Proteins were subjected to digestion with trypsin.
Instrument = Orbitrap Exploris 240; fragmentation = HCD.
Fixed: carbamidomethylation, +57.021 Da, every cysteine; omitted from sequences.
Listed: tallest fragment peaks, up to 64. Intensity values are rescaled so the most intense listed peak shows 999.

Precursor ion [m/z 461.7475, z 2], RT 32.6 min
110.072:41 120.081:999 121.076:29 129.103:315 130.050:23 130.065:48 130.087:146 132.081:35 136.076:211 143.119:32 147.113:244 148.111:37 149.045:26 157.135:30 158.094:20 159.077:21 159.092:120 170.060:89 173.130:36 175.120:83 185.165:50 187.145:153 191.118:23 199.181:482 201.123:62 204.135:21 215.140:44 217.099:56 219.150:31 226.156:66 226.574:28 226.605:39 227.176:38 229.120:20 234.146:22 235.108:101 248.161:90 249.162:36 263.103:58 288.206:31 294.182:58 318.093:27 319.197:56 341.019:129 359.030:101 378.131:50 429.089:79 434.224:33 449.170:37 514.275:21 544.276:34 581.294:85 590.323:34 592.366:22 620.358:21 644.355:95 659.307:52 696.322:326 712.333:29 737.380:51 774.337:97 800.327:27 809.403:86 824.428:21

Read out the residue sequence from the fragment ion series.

In neutral form, the 2+ precursor at m/z 461.7475 has a mass of 921.480 Da.

y ions, from the C-terminus, starting at water plus a proton (19.018):
y1 147.113: +128.095 = K
y2 248.161: +101.048 = T
y3 319.197: +71.036 = A
y4 434.224: +115.027 = D
y5 581.294: +147.070 = F
y6 696.322: +115.028 = D
y7 809.403: +113.081 = L/I
MH+ exceeds the last y ion by 113.08, corresponding to L/I

Spectrum assigned to LIDFDATK (calc. 921.481 Da). The mass differences alone cannot distinguish L from I.

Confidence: 99%
Labelled peaks: {"147.113": "y1", "248.161": "y2", "319.197": "y3", "434.224": "y4", "581.294": "y5", "696.322": "y6", "809.403": "y7", "227.176": "b2", "129.103": "y1-H2O", "130.087": "y1-NH3", "199.181": "a2", "201.123": "int. ID-CO", "229.120": "int. ID", "235.108": "int. DF-CO", "263.103": "int. DF", "378.131": "int. DFD", "449.170": "int. DFDA", "120.081": "imm F"}